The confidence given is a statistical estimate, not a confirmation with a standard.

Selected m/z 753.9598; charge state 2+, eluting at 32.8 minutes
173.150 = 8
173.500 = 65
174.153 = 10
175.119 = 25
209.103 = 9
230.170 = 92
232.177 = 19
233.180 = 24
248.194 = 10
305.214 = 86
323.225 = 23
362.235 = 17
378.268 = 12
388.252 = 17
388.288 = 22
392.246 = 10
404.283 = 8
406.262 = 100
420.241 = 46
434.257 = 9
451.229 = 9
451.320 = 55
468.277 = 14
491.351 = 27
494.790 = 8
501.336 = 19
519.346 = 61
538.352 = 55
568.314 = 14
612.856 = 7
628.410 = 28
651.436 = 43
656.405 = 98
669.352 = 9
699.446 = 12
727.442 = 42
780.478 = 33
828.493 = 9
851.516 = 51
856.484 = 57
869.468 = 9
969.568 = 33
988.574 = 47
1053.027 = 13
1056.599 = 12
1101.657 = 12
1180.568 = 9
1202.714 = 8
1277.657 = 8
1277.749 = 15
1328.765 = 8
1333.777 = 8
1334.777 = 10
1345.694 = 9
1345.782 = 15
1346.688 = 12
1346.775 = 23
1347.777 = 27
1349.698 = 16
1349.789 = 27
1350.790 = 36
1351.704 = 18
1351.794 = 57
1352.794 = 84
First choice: (+304.21)-TIHAELSK(+304.21)
Estimated confidence: 0.99
Close rivals: none
Molecular formula: C55[13C]14H117N13[15N]4O19
Calculated mass: 1505.9063 Da
Taxon: Rattus norvegicus
Measured neutral mass: 1505.905 Da
Assignments:
173.150 = 8 = n/a
173.500 = 65 = n/a
174.153 = 10 = n/a
175.119 = 25 = n/a
209.103 = 9 = int HA
230.170 = 92 = n/a
232.177 = 19 = n/a
233.180 = 24 = n/a
248.194 = 10 = n/a
305.214 = 86 = tag ion
323.225 = 23 = n/a
362.235 = 17 = n/a
378.268 = 12 = a1
388.252 = 17 = n/a
388.288 = 22 = n/a
392.246 = 10 = n/a
404.283 = 8 = n/a
406.262 = 100 = b1
420.241 = 46 = n/a
434.257 = 9 = n/a
451.229 = 9 = int IHAE
451.320 = 55 = y1
468.277 = 14 = n/a
491.351 = 27 = a2
494.790 = 8 = y6^2
501.336 = 19 = b2-H2O
519.346 = 61 = b2
538.352 = 55 = y2
568.314 = 14 = n/a
612.856 = 7 = n/a
628.410 = 28 = a3
651.436 = 43 = y3
656.405 = 98 = b3
669.352 = 9 = n/a
699.446 = 12 = a4
727.442 = 42 = b4
780.478 = 33 = y4
828.493 = 9 = a5
851.516 = 51 = y5
856.484 = 57 = b5
869.468 = 9 = n/a
969.568 = 33 = b6
988.574 = 47 = y6
1053.027 = 13 = n/a
1056.599 = 12 = b7
1101.657 = 12 = y7
1180.568 = 9 = n/a
1202.714 = 8 = n/a
1277.657 = 8 = n/a
1277.749 = 15 = n/a
1328.765 = 8 = n/a
1333.777 = 8 = n/a
1334.777 = 10 = n/a
1345.694 = 9 = n/a
1345.782 = 15 = n/a
1346.688 = 12 = n/a
1346.775 = 23 = n/a
1347.777 = 27 = n/a
1349.698 = 16 = n/a
1349.789 = 27 = n/a
1350.790 = 36 = n/a
1351.704 = 18 = n/a
1351.794 = 57 = n/a
1352.794 = 84 = n/a

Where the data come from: The sample analysed here came from Rattus norvegicus. The sample: material: whole brain. Digested with trypsin. Instrument: Orbitrap Fusion; fragmentation: HCD.